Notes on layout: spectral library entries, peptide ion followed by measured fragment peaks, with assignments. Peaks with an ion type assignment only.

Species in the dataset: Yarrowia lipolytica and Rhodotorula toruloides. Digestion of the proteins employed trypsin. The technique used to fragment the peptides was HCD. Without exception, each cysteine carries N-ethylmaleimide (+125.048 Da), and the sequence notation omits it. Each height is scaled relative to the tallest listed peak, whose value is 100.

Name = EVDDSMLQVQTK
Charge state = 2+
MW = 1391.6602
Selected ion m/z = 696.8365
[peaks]
129.101 = 7 y1-H2O
130.085 = 6 y1-NH3
147.111 = 11 y1
201.121 = 65 a2
211.105 = 21 b2-H2O
229.115 = 15 b2
248.157 = 22 y2
318.090 = 10 int DDS
326.131 = 16 b3-H2O
358.206 = 10 y3-H2O
359.188 = 15 y3-NH3
376.214 = 21 y3
441.154 = 11 b4-H2O
475.281 = 33 y4
528.187 = 27 b5-H2O
585.331 = 6 y5-H2O
586.312 = 7 y5-NH3
603.336 = 46 y5
659.227 = 11 b6-H2O
716.420 = 69 y6
772.316 = 8 b7-H2O
847.455 = 41 y7
934.487 = 45 y8
1049.511 = 28 y9
1147.511 = 5 y10-NH3
1164.536 = 100 y10
Reliability: 0.99

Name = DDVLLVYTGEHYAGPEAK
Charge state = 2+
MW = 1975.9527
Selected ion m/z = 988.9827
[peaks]
302.131 = 9 a3
330.127 = 71 b3
443.210 = 63 b4
501.262 = 13 y5
556.294 = 41 b5
572.301 = 17 y6
655.365 = 14 b6
661.794 = 10 y12(2+)
735.363 = 14 y7
767.875 = 12 y14(2+)
824.415 = 18 y15(2+)
872.423 = 11 y8
979.969 = 13 precursor-H2O(2+)
1058.482 = 34 y10
1159.527 = 37 y11
1322.592 = 100 y12
1403.637 = 11 y13-H2O
1421.660 = 68 y13
1534.739 = 19 y14
Reliability: 0.99

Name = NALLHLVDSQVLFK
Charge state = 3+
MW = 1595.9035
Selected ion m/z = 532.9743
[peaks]
110.071 = 14 imm(H)
120.081 = 12 imm(F)
129.102 = 7 y1-H2O
130.086 = 6 y1-NH3
147.113 = 14 y1
158.092 = 54 a2
186.087 = 28 b2
223.155 = 6 int LH-CO
251.151 = 26 int LH
294.182 = 25 y2
299.173 = 12 b3
364.235 = 33 int LLH
407.268 = 30 y3
477.321 = 9 int LLHL
506.336 = 20 y4
549.317 = 5 b5
593.338 = 69 y10(2+)
634.398 = 14 y5
645.374 = 7 b6-NH3
649.880 = 61 y11(2+)
662.404 = 9 b6
706.423 = 83 y12(2+)
721.428 = 23 y6
741.941 = 46 y13(2+)
819.435 = 8 y7-NH3
836.455 = 100 y7
935.524 = 56 y8
1048.607 = 42 y9
Reliability: 0.99